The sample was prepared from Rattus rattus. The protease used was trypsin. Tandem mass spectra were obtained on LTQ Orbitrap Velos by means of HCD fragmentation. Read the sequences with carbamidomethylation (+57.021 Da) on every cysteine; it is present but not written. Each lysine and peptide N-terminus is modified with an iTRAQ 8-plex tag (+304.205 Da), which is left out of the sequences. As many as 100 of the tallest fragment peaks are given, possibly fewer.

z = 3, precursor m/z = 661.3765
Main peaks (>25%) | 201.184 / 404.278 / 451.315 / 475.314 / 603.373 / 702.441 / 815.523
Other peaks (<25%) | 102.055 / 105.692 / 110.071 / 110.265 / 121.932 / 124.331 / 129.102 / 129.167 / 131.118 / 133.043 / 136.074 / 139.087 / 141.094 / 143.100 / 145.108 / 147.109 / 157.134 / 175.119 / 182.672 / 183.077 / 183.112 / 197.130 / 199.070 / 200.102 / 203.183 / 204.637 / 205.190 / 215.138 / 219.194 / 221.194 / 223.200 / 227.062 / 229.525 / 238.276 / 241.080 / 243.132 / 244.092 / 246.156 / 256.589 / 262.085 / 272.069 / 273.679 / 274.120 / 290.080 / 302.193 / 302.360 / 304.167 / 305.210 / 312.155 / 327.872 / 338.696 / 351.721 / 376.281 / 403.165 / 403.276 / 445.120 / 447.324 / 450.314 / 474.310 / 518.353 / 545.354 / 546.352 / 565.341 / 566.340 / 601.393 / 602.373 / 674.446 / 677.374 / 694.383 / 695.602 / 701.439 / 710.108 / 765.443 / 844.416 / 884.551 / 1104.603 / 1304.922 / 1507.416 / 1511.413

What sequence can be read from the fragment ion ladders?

Since the precursor at m/z 661.3765 has charge 3+, its neutral mass is 1981.108 Da.

Start at 19.018 (water plus a proton) and follow the y series from the C-terminus:
y1 451.315: +432.297 = K(+304.21)
y2 566.340: +115.025 = D
y4 765.443: +199.103 = perhaps A + Q (order unknown)
Remainder from the last y ion to MH+: 1216.67 = an open gap

b series, read from the N-terminus, starting from a proton (1.007):
b1 404.278: +403.271 = V with the terminal +304.21
b2 475.314: +71.036 = A
b3 546.352: +71.038 = A
b4 603.373: +57.021 = G
b5 702.441: +99.068 = V
b6 815.523: +113.082 = L/I
b8 1104.603: +289.080 = perhaps C(+57.02) + E (order unknown)

From b 1104.603, y 765.443 and the neutral mass: 113.08 = L/I

That gives VAAGVL<289.080>L<199.103>DK; these steps do not settle the rest. L is written for L/I.

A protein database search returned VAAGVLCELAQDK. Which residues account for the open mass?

289.080 = C[Carbamidomethyl]E (calculated 289.073)
199.103 = AQ (calculated 199.096)
Peptide mass: 1981.113 Da (calculated).

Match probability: 0.99
Annotated peaks: immonium E at 102.055; immonium C(cam) at 133.043; internal AQ at 200.102; internal EL-28 at 215.138; internal EL at 243.132; internal QD at 244.092; internal CE-28 at 262.085; internal CE-18 at 272.069; internal LC at 274.120; internal CE at 290.080; cleaved tag at 305.210; y(3)-18^2 at 338.696; a(1) at 376.281; internal LCE at 403.165; b(1) at 404.278; a(2) at 447.324; y(1) at 451.315; b(2) at 475.314; a(3) at 518.353; b(3) at 546.352; y(2) at 566.340; b(4) at 603.373; a(5) at 674.446; y(3)-17 at 677.374; b(5) at 702.441; y(4) at 765.443; b(6) at 815.523; b(8) at 1104.603